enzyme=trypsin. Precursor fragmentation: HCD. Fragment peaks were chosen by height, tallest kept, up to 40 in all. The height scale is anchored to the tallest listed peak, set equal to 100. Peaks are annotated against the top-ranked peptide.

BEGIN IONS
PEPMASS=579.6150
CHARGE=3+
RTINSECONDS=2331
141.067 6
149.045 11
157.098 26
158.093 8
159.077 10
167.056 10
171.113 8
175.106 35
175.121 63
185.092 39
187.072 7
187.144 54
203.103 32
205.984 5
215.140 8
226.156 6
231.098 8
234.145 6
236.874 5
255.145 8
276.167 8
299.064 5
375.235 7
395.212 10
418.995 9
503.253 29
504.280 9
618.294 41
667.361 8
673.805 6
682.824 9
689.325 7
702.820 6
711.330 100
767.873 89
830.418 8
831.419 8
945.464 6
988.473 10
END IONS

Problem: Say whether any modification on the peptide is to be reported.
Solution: Modifications to report: none.

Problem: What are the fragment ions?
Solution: 175.121 -> y1 +R, 276.167 -> y2 +T, 375.235 -> y3 +V, 504.280 -> y4 +E, 395.212 -> y6(2+) +RE, 503.253 -> y8(2+) +SE, 618.294 -> y10(2+) +TE, 682.824 -> y11(2+) +E, 711.330 -> y12(2+) +G, 767.873 -> y13(2+) +L, 203.103 -> b2 +TT, 158.093 -> y1-NH3, 988.473 -> y8-NH3, 673.805 -> y11-H2O(2+), 702.820 -> y12-NH3(2+), 185.092 -> b2-H2O, 175.106 -> a2, 159.077 -> internal-GE-CO, 171.113 -> internal-LG, 187.072 -> internal-GE, 187.144 -> internal-TL-CO, 215.140 -> internal-TL, 231.098 -> internal-ET

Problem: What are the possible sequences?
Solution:
* TTLGETESEREEVTR (confidence 0.99)